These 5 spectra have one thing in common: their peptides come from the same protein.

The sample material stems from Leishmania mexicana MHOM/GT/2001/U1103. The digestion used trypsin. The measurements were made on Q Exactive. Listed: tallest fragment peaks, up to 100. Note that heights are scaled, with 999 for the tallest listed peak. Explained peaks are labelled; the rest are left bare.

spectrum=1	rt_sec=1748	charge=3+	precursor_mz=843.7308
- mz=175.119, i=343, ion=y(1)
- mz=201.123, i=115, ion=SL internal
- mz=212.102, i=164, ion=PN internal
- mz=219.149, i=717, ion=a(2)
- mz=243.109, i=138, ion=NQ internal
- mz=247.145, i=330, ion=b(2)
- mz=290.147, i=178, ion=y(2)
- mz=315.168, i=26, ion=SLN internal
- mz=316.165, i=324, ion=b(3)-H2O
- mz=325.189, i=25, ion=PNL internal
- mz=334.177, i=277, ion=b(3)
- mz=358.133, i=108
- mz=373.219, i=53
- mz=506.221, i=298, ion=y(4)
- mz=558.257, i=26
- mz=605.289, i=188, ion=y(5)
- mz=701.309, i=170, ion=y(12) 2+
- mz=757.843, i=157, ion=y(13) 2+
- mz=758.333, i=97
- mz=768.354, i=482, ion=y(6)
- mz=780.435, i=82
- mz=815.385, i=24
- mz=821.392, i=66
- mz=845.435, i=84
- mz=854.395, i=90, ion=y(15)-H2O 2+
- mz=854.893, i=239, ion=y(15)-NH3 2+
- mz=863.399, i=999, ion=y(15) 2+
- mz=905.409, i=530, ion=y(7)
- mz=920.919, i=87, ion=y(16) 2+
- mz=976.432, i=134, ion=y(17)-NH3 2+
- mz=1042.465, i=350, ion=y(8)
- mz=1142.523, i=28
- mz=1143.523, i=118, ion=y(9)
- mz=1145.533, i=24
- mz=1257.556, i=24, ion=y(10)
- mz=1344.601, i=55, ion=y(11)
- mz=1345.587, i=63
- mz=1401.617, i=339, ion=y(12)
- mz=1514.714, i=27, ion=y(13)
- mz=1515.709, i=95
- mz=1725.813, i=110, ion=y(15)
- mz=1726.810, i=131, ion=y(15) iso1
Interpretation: FVSLNQDPNLGSNTHHYVSEDR
Match confidence: 0.99

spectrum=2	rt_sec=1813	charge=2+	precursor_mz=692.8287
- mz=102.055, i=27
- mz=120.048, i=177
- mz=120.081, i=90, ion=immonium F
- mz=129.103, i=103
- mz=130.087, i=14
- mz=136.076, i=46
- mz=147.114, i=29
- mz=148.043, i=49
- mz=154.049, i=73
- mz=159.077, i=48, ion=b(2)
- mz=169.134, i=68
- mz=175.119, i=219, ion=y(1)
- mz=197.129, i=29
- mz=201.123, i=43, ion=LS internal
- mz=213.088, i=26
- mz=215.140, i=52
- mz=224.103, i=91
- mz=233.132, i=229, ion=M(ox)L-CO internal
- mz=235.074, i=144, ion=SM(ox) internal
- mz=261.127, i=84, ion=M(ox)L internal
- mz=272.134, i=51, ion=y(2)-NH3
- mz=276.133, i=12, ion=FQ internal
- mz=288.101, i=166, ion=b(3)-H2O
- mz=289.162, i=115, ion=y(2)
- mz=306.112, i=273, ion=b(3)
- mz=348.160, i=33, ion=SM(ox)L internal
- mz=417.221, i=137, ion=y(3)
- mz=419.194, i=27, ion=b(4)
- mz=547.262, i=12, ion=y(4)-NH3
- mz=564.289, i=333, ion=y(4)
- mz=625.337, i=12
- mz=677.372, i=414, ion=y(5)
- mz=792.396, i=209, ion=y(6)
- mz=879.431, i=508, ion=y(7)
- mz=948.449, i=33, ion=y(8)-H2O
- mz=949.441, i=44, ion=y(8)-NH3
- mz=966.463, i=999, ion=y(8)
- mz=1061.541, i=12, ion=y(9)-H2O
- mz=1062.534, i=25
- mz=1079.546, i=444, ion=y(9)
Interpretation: ASM(ox)LSSDIFQNR
Match confidence: 0.99

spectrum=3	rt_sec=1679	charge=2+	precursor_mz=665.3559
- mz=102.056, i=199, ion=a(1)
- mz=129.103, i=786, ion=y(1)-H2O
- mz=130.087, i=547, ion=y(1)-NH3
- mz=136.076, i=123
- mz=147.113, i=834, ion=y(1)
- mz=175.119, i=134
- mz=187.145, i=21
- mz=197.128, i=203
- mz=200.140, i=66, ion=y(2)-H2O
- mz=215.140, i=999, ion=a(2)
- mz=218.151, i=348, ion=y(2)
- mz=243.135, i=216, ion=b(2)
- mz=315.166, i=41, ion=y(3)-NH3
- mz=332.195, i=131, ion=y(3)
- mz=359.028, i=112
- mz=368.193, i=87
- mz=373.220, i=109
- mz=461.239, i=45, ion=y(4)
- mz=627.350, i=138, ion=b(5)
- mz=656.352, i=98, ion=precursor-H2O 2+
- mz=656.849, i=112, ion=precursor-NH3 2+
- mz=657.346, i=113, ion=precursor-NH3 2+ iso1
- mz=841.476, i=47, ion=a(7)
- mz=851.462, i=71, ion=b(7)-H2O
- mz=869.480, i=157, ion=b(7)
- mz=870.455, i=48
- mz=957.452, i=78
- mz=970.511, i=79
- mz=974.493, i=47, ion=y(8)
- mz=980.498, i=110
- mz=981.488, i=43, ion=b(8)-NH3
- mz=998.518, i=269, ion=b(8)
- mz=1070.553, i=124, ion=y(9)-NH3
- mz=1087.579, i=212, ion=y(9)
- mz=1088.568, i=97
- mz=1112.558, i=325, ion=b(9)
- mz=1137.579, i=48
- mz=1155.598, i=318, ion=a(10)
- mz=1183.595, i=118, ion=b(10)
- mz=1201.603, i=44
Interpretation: EILDRIEENAK
Match confidence: 0.99

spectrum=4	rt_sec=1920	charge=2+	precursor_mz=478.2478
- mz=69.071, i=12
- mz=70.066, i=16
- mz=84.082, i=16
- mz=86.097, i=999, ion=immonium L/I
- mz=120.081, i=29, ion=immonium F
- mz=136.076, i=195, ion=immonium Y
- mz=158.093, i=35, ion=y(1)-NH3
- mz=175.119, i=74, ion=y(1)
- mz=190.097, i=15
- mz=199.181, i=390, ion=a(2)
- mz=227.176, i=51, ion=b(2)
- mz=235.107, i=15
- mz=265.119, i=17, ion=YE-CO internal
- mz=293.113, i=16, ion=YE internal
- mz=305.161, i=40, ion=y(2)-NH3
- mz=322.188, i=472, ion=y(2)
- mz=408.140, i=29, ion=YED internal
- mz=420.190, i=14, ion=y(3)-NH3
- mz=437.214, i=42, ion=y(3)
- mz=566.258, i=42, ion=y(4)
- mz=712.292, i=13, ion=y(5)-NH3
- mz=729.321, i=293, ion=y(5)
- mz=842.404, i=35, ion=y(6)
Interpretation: LIYEDFR
Match confidence: 0.99

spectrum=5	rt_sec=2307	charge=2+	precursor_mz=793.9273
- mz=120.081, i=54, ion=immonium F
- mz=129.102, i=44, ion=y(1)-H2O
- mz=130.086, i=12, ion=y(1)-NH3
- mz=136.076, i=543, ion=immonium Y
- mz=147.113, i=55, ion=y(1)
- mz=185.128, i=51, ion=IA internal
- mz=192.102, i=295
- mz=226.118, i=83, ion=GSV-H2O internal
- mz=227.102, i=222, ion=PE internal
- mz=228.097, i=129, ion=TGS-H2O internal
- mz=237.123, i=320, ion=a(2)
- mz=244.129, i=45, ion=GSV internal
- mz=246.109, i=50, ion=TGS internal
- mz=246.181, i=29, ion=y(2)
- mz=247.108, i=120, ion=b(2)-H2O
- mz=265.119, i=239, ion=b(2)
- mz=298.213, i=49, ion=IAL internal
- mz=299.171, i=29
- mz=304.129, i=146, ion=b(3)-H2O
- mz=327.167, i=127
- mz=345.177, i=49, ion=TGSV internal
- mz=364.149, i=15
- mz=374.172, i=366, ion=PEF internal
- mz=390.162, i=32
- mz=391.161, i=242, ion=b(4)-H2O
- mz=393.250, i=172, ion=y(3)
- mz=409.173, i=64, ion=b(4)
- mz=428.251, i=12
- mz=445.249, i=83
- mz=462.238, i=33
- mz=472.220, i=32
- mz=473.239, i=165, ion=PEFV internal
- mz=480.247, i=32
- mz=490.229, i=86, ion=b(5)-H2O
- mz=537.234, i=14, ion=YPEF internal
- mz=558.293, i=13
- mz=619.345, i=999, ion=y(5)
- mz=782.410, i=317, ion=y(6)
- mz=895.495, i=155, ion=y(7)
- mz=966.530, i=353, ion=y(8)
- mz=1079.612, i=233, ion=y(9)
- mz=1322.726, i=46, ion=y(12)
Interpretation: YTGSVIALYPEFVK
Match confidence: 0.99

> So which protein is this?
NAD-specific glutamate dehydrogenase (LMXM_15_1010, E9AQA0).

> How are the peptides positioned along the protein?
FVSLNQDPNLGSNTHHYVSEDR (144-165), YTGSVIALYPEFVK (379-392), LIYEDFR (393-399), EILDRIEENAK (888-898), ASMLSSDIFQNR (932-943).

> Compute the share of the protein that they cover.
66 of 1017 residues covered (6%).